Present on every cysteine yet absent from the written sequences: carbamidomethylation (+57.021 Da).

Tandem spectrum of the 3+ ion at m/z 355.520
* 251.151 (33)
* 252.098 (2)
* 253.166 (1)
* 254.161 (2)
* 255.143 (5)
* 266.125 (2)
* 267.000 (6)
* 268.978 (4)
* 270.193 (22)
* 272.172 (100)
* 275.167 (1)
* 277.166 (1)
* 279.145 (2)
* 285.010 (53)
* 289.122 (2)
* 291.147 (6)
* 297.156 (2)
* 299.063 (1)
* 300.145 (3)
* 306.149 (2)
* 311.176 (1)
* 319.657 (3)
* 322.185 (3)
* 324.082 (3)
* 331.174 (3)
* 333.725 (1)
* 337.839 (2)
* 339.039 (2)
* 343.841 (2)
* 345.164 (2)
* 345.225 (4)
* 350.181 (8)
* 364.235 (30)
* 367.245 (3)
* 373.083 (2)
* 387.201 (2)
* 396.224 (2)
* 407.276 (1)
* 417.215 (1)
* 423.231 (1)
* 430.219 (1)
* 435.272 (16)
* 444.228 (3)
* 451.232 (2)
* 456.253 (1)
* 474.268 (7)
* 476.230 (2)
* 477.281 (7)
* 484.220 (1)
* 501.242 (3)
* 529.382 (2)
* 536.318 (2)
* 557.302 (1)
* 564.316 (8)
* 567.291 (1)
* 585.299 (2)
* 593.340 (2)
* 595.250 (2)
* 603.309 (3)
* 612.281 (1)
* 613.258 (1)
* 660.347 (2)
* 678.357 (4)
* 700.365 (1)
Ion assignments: 272.17: y2+, 387.20: y3+, 501.24: y4+, 251.15: b2+, 364.24: b3+, 435.27: b4+, 564.32: b5+, 678.36: b6+, 254.16: y2-H2O+, 255.14: y2-NH3+, 484.22: y4-NH3+, 613.26: y5-NH3+, 660.35: b6-H2O+, 407.28: a4+, 536.32: a5+, 322.19: internal HLA, 451.23: internal HLAE
Best match: LHLAENDPR
Reliability: 0.99
Formula: C45H73N15O15
Calculated monoisotopic mass: 1063.5411 Da
Protein match: NADH-quinone oxidoreductase subunit C (nuoC, Q1D8S6)
Position in protein: 43-51
Measured neutral mass: 1063.538 Da
Further peaks fit a co-eluting peptide: RLPPEEVAR [z=3] - 270.19: b2+, 345.23: y3+, 367.25: b3+, 474.27: y4+, 593.34: b5+, 603.31: y5+, 700.37: y6+

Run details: Source organism: Myxococcus xanthus DK 1622. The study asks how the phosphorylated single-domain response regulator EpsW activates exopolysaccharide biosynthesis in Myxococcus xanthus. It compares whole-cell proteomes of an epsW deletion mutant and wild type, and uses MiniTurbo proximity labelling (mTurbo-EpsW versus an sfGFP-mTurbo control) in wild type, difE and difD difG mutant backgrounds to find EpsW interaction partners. Experimental condition: strain: DK1622 background; material: cells. Proteolysis was carried out with trypsin. Instrument: Orbitrap Exploris 480 (fragmentation by HCD).